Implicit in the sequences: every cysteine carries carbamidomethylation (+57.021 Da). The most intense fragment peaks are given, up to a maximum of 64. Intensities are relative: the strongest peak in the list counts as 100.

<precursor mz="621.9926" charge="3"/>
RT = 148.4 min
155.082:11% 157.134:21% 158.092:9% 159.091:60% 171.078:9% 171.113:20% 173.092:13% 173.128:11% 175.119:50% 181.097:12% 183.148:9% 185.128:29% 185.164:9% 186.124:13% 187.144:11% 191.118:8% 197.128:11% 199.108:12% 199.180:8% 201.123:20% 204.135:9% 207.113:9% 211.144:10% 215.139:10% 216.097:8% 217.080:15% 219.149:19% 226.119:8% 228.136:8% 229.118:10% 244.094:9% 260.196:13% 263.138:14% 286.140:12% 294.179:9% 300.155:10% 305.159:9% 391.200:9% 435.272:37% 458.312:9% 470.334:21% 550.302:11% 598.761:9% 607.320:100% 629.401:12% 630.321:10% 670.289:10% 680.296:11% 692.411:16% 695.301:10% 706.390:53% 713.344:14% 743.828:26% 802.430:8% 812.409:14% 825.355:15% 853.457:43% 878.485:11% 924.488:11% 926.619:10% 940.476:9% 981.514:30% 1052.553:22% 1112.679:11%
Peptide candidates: {"IALDAGN[+0.9840]GVAGAFVGDLFR": "90%"}
Modifications: deamidation on N7 | Elemental formula: C84H130N22O26 | Calculated mass: 1862.9527 Da | Intensity explained: 52% | Bond coverage: 11 of 18 | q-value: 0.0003 | Observed mass: 1862.956 Da
What each peak is:
155.082:11%(unassigned) 157.134:21%(a2) 158.092:9%(y1-17) 159.091:60%(unassigned) 171.078:9%(unassigned) 171.113:20%(internal VA) 173.092:13%(unassigned) 173.128:11%(unassigned) 175.119:50%(y1) 181.097:12%(unassigned) 183.148:9%(unassigned) 185.128:29%(b2) 185.164:9%(unassigned) 186.124:13%(unassigned) 187.144:11%(unassigned) 191.118:8%(unassigned) 197.128:11%(unassigned) 199.108:12%(unassigned) 199.180:8%(unassigned) 201.123:20%(internal LD-28) 204.135:9%(unassigned) 207.113:9%(unassigned) 211.144:10%(unassigned) 215.139:10%(unassigned) 216.097:8%(unassigned) 217.080:15%(unassigned) 219.149:19%(unassigned) 226.119:8%(unassigned) 228.136:8%(internal GVA) 229.118:10%(internal LD) 244.094:9%(internal DAG) 260.196:13%(unassigned) 263.138:14%(unassigned) 286.140:12%(internal GDL) 294.179:9%(unassigned) 300.155:10%(internal ALD) 305.159:9%(y2-17) 391.200:9%(unassigned) 435.272:37%(y3) 458.312:9%(unassigned) 470.334:21%(unassigned) 550.302:11%(y4) 598.761:9%(unassigned) 607.320:100%(y5) 629.401:12%(unassigned) 630.321:10%(unassigned) 670.289:10%(unassigned) 680.296:11%(unassigned) 692.411:16%(unassigned) 695.301:10%(unassigned) 706.390:53%(y6) 713.344:14%(b8) 743.828:26%(unassigned) 802.430:8%(unassigned) 812.409:14%(b9) 825.355:15%(unassigned) 853.457:43%(y7) 878.485:11%(unassigned) 924.488:11%(y8) 926.619:10%(unassigned) 940.476:9%(b11) 981.514:30%(y9) 1052.553:22%(y10) 1112.679:11%(unassigned)

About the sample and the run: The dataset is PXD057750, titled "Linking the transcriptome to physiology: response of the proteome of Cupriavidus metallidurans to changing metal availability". Source species: Cupriavidus metallidurans CH34. Experimental condition: medium: Tris-buffered mineral salt medium with sodium gluconate. The sample was digested using trypsin. Acquisition details: instrument Orbitrap Exploris 480, fragmentation HCD.